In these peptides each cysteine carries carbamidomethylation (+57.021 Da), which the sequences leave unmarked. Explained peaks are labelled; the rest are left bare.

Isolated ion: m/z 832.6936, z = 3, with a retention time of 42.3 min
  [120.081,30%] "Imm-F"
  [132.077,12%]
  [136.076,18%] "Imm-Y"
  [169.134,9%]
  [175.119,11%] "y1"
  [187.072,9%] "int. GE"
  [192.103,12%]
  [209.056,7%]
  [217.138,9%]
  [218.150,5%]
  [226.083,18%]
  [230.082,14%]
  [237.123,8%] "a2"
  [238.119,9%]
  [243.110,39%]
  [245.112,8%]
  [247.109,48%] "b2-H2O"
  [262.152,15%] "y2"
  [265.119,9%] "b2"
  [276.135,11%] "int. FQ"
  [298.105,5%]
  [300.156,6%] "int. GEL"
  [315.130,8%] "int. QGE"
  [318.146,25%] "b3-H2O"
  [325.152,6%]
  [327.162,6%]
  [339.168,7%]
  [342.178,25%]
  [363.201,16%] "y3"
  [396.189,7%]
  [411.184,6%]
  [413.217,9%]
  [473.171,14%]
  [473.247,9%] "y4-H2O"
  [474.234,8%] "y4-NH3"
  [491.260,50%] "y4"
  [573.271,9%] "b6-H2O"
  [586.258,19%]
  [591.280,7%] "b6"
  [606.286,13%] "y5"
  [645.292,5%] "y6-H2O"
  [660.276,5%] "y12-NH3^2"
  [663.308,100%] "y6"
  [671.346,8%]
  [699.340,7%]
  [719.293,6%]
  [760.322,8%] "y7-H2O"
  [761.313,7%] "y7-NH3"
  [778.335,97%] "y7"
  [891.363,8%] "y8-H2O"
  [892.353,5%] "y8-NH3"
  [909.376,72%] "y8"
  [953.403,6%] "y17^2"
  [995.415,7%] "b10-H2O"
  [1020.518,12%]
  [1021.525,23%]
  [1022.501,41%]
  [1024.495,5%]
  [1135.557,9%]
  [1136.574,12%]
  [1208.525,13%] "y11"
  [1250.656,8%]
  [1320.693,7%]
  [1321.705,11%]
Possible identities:
- YTAPSATM[+15.9949]SSFQGELMDGDQTSR (almost certain)
Molecular formula: C102H158N28O41S2
Calculated mass: 2495.0581 Da
Error: +0.4 ppm
Explained intensity: 62%
Bond coverage: 11 of 22
Protein match: E3 ubiquitin-protein ligase RNF34 (RNF34, Q969K3)
Residues: 183-205
Observed mass: 2495.059 Da
Stretches of unproven order: Y1-T2, A3-A6, T7-Q12, G13-L15

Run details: The sample derives from Homo sapiens. The data were collected using HCD fragmentation.